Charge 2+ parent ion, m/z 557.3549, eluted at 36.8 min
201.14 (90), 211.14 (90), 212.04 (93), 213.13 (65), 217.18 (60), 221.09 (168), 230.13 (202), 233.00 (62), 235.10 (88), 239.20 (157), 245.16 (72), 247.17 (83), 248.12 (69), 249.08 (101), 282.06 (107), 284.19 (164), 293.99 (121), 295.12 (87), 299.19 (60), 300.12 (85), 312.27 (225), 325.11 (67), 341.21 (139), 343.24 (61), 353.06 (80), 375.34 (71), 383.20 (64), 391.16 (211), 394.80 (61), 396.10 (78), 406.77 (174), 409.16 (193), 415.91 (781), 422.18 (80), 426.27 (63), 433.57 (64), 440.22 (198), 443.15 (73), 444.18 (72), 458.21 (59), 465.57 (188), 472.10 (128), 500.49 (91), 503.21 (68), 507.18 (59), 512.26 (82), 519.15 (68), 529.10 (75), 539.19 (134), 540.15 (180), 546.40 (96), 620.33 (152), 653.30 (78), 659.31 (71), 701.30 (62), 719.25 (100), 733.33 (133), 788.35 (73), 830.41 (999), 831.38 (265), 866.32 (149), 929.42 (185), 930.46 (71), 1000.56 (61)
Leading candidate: IAVPLTKPFK
How sure: very high
PTMs: none | Molecular formula: C55H92N12O12 | Error: -0.5 ppm | Explained intensity: 38% | Bonds covered: 8 of 9 | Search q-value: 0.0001 | Neutral mass: 1112.695 Da | Stretches of unproven order: F9-K10
Fragment ions: 284.19 b3 | 293.99 y2 | 391.16 y3 | 415.91 y7²⁺ | 519.15 y4 | 620.33 y5 | 733.33 y6 | 830.41 y7 | 831.38 y7+i | 929.42 y8 | 930.46 y8+i | 1000.56 y9

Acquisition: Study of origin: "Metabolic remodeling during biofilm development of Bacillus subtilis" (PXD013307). Source species: Bacillus subtilis subsp. subtilis NCIB 3610 = ATCC 6051 = DSM 10. The enzyme used for digestion was trypsin. Which fragmentation method? HCD. The fragment scans are low resolution (about ±0.5 m/z).